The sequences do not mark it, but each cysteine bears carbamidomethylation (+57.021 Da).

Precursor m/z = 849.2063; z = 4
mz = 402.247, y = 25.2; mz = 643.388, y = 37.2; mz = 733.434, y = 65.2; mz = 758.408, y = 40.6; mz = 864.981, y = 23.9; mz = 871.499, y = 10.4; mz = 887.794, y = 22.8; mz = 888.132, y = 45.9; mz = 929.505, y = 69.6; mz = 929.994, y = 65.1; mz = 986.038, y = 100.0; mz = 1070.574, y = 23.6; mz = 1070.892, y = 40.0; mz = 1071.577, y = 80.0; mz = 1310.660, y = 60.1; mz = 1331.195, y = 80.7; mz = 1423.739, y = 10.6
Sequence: ALAAGIHVPEMYGIIETEKEIEKLDQIIGGR (90%)
Modified residues: none | Intensity explained: 77% | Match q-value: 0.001 | Protein's organism: Pseudomonas putida | Neutral mass: 3392.796 Da
Peak labels: y4 (402.25), y6 (643.39), b8 (733.43), y7 (758.41), y15^2 (864.98), y8 (871.50), y23^3 (887.79), y23^3 iso1 (888.13), y16^2 (929.51), y17^2 (986.04), y29^3 (1070.57), b13 (1310.66), y23^2 (1331.20), b14 (1423.74)

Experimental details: Sample origin: Pseudomonas putida KT2440. Sample details: strain: PaW85 (KT2440 isogenic); material: whole cells; genotype: wild type; medium: M9 glucose + casamino acids; time: mid-log phase. Digestion enzyme: trypsin. Instrument = LTQ Orbitrap XL.